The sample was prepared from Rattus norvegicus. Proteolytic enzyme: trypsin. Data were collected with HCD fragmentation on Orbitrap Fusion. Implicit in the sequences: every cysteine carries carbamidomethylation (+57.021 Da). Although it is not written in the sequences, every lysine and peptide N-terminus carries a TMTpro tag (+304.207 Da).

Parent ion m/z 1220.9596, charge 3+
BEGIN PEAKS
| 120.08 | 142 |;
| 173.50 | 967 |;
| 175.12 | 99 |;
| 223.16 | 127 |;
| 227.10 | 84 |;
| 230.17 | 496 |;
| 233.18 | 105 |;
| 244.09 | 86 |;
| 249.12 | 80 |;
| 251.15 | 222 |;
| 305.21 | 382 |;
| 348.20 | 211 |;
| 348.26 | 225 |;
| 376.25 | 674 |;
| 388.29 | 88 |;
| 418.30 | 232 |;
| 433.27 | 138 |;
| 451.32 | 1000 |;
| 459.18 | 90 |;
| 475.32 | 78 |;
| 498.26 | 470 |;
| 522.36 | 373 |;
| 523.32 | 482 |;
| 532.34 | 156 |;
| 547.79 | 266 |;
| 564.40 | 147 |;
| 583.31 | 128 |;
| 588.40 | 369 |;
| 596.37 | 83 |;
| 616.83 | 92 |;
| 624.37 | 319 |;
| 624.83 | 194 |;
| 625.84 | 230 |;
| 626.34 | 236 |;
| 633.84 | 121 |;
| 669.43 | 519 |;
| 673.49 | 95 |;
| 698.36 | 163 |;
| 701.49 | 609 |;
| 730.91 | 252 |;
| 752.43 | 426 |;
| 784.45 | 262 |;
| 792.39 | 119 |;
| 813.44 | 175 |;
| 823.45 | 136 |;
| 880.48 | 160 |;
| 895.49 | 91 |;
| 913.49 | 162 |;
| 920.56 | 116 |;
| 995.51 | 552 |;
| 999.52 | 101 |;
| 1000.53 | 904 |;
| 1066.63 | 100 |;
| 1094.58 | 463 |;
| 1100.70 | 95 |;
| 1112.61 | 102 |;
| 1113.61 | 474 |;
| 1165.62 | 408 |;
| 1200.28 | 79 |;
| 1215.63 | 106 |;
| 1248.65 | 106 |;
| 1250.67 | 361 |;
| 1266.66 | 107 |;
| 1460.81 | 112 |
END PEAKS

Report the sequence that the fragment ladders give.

With m/z 1220.9596 and charge 3+, the precursor has a neutral mass of 3659.857 Da.

y ions, from the C-terminus, starting at water plus a proton (19.018):
y1 451.32: +432.30 = K(+304.21)
y2 522.36: +71.04 = A
y3 669.43: +147.07 = F
y4 784.45: +115.02 = D
y5 913.49: +129.04 = E
y6 1000.53: +87.04 = S
y7 1113.61: +113.08 = L/I
y8 1250.67: +137.06 = H
y10 1460.81: +210.14 = possibly L/I + P
Spacing between the final y ion and MH+: 2200.05 = unidentified residues

Starting from a proton (1.007), the b series reads from the N-terminus:
b1 376.25: +375.24 = A with the terminal +304.21
b2 523.32: +147.07 = F
b3 624.37: +101.05 = T
b4 752.43: +128.06 = Q
b5 880.48: +128.05 = Q
b6 995.51: +115.03 = D
b7 1094.58: +99.07 = V
b8 1165.62: +71.04 = A
b9 1266.66: +101.04 = T

Given the precursor mass, the b ion at 1266.66 and the y ion at 1460.81 break bonds that are 934.40 apart: unidentified residues

What the steps support is AFTQQDVAT<gap 934.40><gap 210.14>HLSEDFAK; they leave the rest open. L is written for L/I.

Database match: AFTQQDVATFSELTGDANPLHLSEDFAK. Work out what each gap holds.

934.40: FSELTGDAN, 934.403 by calculation
210.14: PL, 210.137 by calculation
Calculated mass 3659.860 Da; observed 3659.857 Da.

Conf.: 0.99
Peak annotations:
451.32 y1
1000.53 y6
376.25 b1
995.51 b6
669.43 y3
523.32 b2
1113.61 y7
1094.58 b7
752.43 b4
1165.62 b8
305.21 tag ion
522.36 y2
1250.67 y8
624.37 b3
784.45 y4
730.91 y10²⁺
626.34 y8²⁺+i
625.84 y8²⁺
348.26 a1
251.15 int(LH)
348.20 int(PLH)
913.49 y5
880.48 b5
120.08 F immonium
823.45 y12²⁺
223.16 int(LH-CO)
1460.81 y10
1266.66 b9
616.83 y8-H2O²⁺
895.49 y5-H2O
244.09 int(QD)
596.37 a3
249.12 int(FT)